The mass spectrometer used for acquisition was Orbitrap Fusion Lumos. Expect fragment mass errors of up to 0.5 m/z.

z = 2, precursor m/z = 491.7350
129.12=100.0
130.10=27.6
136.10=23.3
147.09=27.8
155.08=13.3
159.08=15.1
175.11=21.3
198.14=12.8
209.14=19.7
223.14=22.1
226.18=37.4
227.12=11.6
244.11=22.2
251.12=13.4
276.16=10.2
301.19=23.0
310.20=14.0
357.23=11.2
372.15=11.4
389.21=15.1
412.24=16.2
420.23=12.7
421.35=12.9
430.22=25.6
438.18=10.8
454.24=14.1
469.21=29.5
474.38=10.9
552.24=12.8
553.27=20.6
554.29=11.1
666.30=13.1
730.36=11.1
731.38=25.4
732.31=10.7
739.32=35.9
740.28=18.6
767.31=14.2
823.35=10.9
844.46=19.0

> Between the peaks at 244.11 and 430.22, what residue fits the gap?
gap=186.11; residue=tryptophan (W); residue mass=186.08

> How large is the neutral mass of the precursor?
In daltons, 981.455, from (m/z − 1.00728) × 2.

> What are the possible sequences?
- DKWDQYK: 0.90
- Y(ph)LDGPIPK: 0.05

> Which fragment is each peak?
y1-H2O (129.12) | b2-H2O (226.18) | y5 (739.32) | y1 (147.09) | b3 (430.22) | Y immonium (136.10) | b2 (244.11) | y4 (553.27) | y5 isotope (740.28) | b3-H2O (412.24) | W immonium (159.08) | y2 (310.20) | y3-H2O (420.23) | y3 (438.18)

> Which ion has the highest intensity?
You are looking at y1-H2O at m/z 129.12, which corresponds to the last residue (K), charge 1+ after loss of water.

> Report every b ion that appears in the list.
b2 and b3.

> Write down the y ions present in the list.
y1, y2, y3, y4 and y5.

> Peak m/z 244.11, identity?
Peak at m/z 244.11, assigned b2: the first 2 residues (DK), charge 1+.